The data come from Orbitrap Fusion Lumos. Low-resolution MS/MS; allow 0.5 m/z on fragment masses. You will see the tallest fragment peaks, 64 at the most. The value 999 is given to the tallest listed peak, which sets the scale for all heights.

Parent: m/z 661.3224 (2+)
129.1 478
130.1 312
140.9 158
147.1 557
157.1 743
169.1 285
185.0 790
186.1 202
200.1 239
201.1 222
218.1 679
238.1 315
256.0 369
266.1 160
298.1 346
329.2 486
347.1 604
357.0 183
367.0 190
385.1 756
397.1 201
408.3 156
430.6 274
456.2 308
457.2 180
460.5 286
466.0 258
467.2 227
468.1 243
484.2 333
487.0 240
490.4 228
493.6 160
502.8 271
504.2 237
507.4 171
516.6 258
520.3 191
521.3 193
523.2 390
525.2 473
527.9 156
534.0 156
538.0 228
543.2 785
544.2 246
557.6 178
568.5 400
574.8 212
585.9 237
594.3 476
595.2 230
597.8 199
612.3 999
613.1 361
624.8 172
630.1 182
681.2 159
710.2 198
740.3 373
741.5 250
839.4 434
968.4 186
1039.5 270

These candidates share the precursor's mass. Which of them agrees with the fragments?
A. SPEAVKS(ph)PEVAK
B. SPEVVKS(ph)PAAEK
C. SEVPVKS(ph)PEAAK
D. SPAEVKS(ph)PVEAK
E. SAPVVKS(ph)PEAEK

Pick D, SPAEVKS(ph)PVEAK.

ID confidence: 99%
Identified fragments: 129.1 y1-H2O | 147.1 y1 | 157.1 a2 | 185.0 b2 | 200.1 y2-H2O | 218.1 y2 | 238.1 b3-H2O | 256.0 b3 | 347.1 y3 | 385.1 b4 | 456.2 a5 | 484.2 b5 | 520.3 y10-H3PO4++ | 543.2 y5 | 544.2 y5 iso1 | 594.3 b6-H2O | 710.2 y6 | 740.3 y7-H3PO4 | 839.4 y8-H3PO4 | 968.4 y9-H3PO4 | 1039.5 y10-H3PO4